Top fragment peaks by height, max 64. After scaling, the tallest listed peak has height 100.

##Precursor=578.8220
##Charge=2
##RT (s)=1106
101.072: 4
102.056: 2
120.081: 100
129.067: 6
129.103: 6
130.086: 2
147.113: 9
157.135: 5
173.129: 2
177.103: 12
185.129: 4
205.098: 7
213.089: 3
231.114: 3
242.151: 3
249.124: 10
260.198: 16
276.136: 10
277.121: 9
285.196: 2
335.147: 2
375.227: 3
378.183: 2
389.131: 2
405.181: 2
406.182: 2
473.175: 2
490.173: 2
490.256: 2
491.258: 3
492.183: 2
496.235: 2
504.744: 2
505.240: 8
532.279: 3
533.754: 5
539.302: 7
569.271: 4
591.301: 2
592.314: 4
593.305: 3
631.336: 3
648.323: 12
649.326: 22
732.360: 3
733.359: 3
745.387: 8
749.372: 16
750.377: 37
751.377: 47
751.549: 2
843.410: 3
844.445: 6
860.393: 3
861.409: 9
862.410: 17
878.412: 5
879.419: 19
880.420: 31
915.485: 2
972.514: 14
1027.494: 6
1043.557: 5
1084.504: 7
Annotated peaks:
ion	m/z
y_4	532.279
y_5	631.336
y_6	745.387
y_7	844.445
y_8	915.485
y_9	972.514
y_10	1043.557
b_2	185.129
b_3	242.151
a_2	157.135
imm. E	102.056
Call: IAGAVNVEEVR (0.90)
Elemental formula: C49H85N15O17
Calculated mass: 1155.6248 Da
Share of listed intensity explained: 10%
Bonds covered: 7 of 10
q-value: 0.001

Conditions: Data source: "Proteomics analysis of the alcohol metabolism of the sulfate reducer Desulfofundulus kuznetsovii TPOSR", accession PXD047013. The analysed material came from Desulfofundulus sp. TPOSR. Conditions of this sample: strain: TPOSR (DSM 110707); genome: GCF_011393055.1; material: cells; treatment: methanol (20 mM) as electron donor; time: mid-exponential phase. Proteins were cut into peptides with trypsin. Note that the data were acquired on Orbitrap Exploris 480 with HCD fragmentation.